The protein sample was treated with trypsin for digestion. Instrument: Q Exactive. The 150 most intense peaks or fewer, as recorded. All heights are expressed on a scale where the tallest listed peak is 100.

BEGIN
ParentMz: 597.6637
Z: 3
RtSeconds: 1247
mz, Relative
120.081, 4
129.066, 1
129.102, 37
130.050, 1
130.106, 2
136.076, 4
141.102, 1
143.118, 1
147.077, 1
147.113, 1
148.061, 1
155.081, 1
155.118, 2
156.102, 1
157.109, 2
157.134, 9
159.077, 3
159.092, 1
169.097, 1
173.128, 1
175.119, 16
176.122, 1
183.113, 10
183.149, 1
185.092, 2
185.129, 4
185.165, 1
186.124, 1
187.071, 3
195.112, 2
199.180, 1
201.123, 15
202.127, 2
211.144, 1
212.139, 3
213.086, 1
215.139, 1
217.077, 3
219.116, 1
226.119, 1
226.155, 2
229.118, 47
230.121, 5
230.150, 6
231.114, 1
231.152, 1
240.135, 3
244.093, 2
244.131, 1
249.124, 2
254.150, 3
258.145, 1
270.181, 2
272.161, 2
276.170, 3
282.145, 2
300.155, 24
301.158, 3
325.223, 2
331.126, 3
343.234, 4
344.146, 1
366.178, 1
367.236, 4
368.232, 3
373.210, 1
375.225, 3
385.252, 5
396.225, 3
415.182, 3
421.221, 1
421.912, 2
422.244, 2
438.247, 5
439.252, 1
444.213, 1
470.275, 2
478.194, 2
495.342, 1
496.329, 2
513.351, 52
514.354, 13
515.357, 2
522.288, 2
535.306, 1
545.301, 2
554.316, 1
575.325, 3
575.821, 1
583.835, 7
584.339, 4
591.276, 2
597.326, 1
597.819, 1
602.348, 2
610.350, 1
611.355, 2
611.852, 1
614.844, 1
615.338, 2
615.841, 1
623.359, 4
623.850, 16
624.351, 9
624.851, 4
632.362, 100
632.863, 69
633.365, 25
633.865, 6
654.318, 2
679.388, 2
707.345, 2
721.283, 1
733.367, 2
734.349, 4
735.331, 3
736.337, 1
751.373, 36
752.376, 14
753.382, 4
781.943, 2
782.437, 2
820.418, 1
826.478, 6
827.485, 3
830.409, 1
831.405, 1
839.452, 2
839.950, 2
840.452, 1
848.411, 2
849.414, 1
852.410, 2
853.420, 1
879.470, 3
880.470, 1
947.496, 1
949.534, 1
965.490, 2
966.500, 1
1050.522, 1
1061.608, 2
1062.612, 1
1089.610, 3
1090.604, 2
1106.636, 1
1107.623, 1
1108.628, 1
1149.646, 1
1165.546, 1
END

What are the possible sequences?
IDAIDPPSRPTDKPLR
Conf.: high

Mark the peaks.
  157.109 y1-H2O
  157.134 int AI-CO
  159.077 int DA-CO
  175.119 y1
  176.122 y1 13C
  183.149 int PL-CO
  185.092 int PS
  185.129 int AI
  187.071 int DA
  195.112 int PP
  201.123 a2
  202.127 a2 13C
  211.144 int PL
  213.086 int DP
  226.155 int KP
  229.118 b2
  230.121 b2 13C
  244.131 int DK
  272.161 a3
  282.145 b3-H2O
  300.155 b3
  301.158 b3 13C
  368.232 y3-NH3
  385.252 y3
  415.182 int DAID
  438.247 int PPSR
  439.252 int PPSR 13C
  495.342 y4-H2O
  496.329 y4-NH3
  513.351 y4
  514.354 y4 13C
  515.357 y4 13C2
  535.306 y9++
  575.325 y10-NH3++
  583.835 y10++
  584.339 y10++ 13C
  611.355 y5-NH3
  623.359 y11-H2O++
  623.850 y11-NH3++
  624.351 y11-NH3++ 13C
  624.851 y11-NH3++ 13C2
  632.362 y11++
  632.863 y11++ 13C
  633.365 y11++ 13C2
  633.865 y11++ 13C3
  654.318 int PSRPTD
  781.943 y14++
  826.478 y7
  827.485 y7 13C
  839.452 y15++
  839.950 y15++ 13C
  840.452 y15++ 13C2
  947.496 b9-H2O
  1149.646 y10-NH3

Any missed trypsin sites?
The peptide contains none.